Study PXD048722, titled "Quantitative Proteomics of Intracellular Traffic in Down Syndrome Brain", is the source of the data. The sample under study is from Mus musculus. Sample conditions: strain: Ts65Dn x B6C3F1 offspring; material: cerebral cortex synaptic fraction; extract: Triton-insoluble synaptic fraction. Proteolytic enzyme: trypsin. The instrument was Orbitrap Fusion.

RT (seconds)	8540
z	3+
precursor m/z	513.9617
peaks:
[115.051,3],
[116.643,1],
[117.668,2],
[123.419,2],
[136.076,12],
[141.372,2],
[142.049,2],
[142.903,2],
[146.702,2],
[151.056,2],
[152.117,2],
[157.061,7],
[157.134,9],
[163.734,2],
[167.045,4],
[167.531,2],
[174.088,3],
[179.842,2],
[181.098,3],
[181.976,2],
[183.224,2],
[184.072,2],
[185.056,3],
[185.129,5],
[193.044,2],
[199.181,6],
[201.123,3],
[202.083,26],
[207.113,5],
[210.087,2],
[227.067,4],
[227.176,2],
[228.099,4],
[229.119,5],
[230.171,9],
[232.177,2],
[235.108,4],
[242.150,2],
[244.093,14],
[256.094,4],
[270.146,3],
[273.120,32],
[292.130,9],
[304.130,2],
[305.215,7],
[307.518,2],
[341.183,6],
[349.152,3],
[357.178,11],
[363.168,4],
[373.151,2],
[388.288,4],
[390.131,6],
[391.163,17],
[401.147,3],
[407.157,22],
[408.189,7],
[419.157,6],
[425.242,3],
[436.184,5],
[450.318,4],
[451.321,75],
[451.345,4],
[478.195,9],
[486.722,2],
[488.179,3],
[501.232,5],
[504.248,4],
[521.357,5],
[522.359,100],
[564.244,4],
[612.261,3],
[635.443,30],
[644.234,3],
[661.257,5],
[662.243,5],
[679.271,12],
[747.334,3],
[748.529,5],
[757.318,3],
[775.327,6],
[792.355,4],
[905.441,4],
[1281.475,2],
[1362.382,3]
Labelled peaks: 136.076 (immonium Y), 157.134 (internal LA-28), 174.088 (a2), 184.072 (b2-18), 185.056 (b2-17), 185.129 (internal LA), 199.181 (internal LL-28), 201.123 (internal DL-28), 202.083 (b2), 207.113 (internal AY-28), 227.176 (internal LL), 229.119 (internal DL), 235.108 (internal AY), 244.093 (internal QD), 256.094 (b3-17), 273.120 (b3), 292.130 (internal YQ), 305.215 (cleaved tag), 349.152 (internal NAY), 357.178 (internal QDL), 363.168 (internal AYQ), 407.157 (internal YQD), 408.189 (a4), 419.157 (b4-17), 436.184 (b4), 451.321 (y1), 478.195 (internal AYQD), 522.359 (y2), 564.244 (b5), 635.443 (y3), 661.257 (b6-18), 662.243 (b6-17), 679.271 (b6), 748.529 (y4), 775.327 (b7-17), 792.355 (b7), 905.441 (b8)
Interpretation: SNAYQDLLLAK(tmtpro), 99%
Elemental formula: C63[13C]7H115N15[15N]2O21
Precursor mass error: +0.2 ppm
Backbone bonds with an ion: 9 of 10
Source protein: Regulator of G-protein signaling 6 (Rgs6, Q9Z2H2)
Taxon: Mus musculus
Observed mass: 1538.863 Da
Order not shown by the fragments: S1-N2